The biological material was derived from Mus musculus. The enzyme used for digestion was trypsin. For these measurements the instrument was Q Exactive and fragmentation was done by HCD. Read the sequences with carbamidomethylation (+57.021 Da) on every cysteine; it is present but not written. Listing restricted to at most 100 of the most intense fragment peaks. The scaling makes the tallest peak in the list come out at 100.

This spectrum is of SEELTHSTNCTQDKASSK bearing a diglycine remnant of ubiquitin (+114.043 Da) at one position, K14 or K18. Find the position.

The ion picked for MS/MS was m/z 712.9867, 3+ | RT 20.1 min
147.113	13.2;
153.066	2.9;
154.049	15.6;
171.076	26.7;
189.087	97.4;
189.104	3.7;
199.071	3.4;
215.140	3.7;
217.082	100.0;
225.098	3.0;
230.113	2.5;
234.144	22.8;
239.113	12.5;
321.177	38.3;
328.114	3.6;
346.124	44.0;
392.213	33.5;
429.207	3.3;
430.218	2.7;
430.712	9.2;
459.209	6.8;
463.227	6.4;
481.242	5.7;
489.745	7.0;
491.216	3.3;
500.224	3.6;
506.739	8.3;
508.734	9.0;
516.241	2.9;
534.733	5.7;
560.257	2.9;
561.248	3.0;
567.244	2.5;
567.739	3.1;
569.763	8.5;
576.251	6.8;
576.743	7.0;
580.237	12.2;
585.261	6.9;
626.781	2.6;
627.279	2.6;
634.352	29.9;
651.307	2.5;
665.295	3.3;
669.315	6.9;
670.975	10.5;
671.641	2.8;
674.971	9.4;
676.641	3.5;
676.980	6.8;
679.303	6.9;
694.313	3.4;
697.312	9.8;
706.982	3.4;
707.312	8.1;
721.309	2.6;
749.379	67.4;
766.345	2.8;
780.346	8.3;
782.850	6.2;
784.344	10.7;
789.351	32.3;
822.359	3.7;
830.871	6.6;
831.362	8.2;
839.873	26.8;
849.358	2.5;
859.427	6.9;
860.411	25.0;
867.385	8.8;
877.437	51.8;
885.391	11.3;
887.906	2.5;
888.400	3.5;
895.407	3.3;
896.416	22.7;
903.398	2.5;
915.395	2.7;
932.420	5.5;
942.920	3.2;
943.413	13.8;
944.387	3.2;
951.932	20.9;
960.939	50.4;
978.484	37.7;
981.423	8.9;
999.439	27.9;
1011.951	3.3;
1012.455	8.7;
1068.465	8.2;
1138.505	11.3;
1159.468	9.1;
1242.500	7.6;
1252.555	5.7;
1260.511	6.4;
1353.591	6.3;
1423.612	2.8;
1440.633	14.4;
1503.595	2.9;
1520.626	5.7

K14 is the site: SEELTHSTNCTQDK[GG]ASSK. y_2 at 234.144, y_3 at 321.177 and y_4 at 392.213: consistent with K14, not with K18.

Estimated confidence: confident
Fragment ions:
y_1	147.11
y_2	234.14
y_3	321.18
y_4	392.21
y_5	634.35
y_6	749.38
y_7	877.44
y_8	978.48
y_8 2+	489.75
y_9	1138.51
y_9 2+	569.76
y_10	1252.56
y_10 2+	626.78
y_11	1353.59
y_12	1440.63
y_13 2+	789.35
y_14 2+	839.87
y_15 2+	896.42
y_16 2+	960.94
b_2	217.08
b_3	346.12
b_4	459.21
b_5	560.26
b_6	697.31
b_7	784.34
b_8	885.39
b_9	999.44
b_9 2+	500.22
b_10	1159.47
b_10 2+	580.24
b_11	1260.51
b_13	1503.60
y_7-H2O	859.43
y_7-NH3	860.41
y_7-H2O 2+	430.22
y_7-NH3 2+	430.71
y_9-NH3 2+	561.25
y_12-NH3	1423.61
y_13-H2O 2+	780.35
y_14-H2O 2+	830.87
y_14-NH3 2+	831.36
y_15-NH3 2+	887.91
y_16-H2O 2+	951.93
b_2-H2O	199.07
b_3-H2O	328.11
b_6-H2O	679.30
b_8-H2O	867.39
b_9-H2O	981.42
b_9-H2O 2+	491.22
b_11-H2O	1242.50
a_2	189.09
a_6	669.32
parent-H2O 3+	706.98
parent-NH3 3+	707.31
LT internal	215.14
HS internal	225.10
TQ internal	230.11
TH internal	239.11
DK[GG]A internal	429.21
ELTH internal	481.24
DK[GG]AS internal	516.24
y_10 2+ isotope	627.28
y_15-NH3 2+ isotope	888.40